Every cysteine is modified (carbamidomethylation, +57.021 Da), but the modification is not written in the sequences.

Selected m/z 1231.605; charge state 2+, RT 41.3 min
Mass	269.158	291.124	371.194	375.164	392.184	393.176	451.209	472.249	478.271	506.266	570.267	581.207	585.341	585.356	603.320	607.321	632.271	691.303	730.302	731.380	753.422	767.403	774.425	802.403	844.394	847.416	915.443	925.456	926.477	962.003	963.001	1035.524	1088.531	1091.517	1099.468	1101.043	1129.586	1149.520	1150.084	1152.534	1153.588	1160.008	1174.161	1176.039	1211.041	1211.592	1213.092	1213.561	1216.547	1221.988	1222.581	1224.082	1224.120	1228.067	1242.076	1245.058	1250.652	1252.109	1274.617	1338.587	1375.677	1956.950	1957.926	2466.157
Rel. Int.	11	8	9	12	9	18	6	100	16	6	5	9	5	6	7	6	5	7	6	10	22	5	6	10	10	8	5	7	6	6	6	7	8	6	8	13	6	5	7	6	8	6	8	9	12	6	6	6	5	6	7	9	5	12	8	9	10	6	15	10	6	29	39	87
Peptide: YTQLPAGASWIGEYGDPAIPAER, probability 0.99
Chemical formula: C112H164N28O35; Monoisotopic mass: 2461.1914 Da; Matched intensity: 39%; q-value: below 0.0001; Source protein: Prolyl endopeptidase family (CCNA_03801, A0A0H3CCK4); Protein positions: 643-665; Protein's organism: Caulobacter vibrioides; Residues whose order the peaks leave open: T2-Q3, A6-G7, S9-I11, G12-E13, G15-D16, P17-A18, P20-R23
Fragment matches: b3-H2O 375.164; b3 393.176; y4 472.249; a4 478.271; b4 506.266; internal PAGASW 570.267; y5 585.341; b5 603.320; b7 731.380; y7 753.422; b8 802.403; y9 925.456; y20++ 1035.524; y10 1088.531; y22++ 1150.084; precursor-H2O++ 1222.581; y12 1274.617; y19 1956.950

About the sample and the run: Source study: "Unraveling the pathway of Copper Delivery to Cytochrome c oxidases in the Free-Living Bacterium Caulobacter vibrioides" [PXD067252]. The sample analysed here came from Caulobacter vibrioides NA1000. The sample: strain: NA1000; material: whole cells. Proteins were proteolysed with trypsin. These spectra were measured on timsTOF Pro.